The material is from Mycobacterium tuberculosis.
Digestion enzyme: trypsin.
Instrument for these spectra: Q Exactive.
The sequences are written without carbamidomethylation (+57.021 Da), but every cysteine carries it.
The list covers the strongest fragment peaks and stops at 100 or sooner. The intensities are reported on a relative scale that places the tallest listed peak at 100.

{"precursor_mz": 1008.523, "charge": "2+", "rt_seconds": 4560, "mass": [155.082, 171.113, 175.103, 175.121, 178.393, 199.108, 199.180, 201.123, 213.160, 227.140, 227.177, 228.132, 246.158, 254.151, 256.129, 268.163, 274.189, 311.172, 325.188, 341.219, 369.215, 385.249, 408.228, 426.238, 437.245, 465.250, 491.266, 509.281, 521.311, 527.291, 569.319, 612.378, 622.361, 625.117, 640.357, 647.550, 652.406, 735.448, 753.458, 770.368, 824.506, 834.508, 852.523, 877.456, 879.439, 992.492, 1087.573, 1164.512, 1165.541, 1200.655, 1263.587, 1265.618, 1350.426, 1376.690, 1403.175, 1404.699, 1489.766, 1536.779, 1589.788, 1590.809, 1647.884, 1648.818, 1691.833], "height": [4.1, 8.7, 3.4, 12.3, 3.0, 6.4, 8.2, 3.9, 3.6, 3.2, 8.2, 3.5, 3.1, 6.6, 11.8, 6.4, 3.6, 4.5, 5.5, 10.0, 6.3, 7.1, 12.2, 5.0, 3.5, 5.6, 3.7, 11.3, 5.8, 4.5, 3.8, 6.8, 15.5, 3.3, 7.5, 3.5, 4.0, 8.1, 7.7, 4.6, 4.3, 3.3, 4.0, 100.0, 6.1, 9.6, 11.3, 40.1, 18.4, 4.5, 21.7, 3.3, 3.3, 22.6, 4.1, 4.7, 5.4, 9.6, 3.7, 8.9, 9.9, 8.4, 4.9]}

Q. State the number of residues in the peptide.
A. It has 20 residues.

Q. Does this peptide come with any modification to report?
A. No modification to report.

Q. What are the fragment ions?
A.
ion	m/z
internal PG	155.082
a2	171.113
y1	175.121
b2	199.108
internal IL-CO	199.180
internal LV	213.160
internal IL	227.177
a3	228.132
b3	256.129
y2	274.189
internal PGLG	325.188
a4	341.219
b4	369.215
internal LGTI	385.249
b5-H2O	408.228
b5	426.238
y3	437.245
y4-NH3	491.266
b6-H2O	509.281
b6	527.291
a7	612.378
b7-H2O	622.361
b7	640.357
b8-H2O	735.448
b8	753.458
b9-H2O	834.508
b9	852.523
y8	877.456
y9	992.492
y11	1164.512
y12	1263.587
y13	1376.690
y14	1489.766
y15	1590.809

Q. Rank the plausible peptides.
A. TPGLGTILVGDDPGSQAYVR (99%)

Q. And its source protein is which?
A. Bifunctional protein FolD (folD, P9WG81), residues 32 to 51.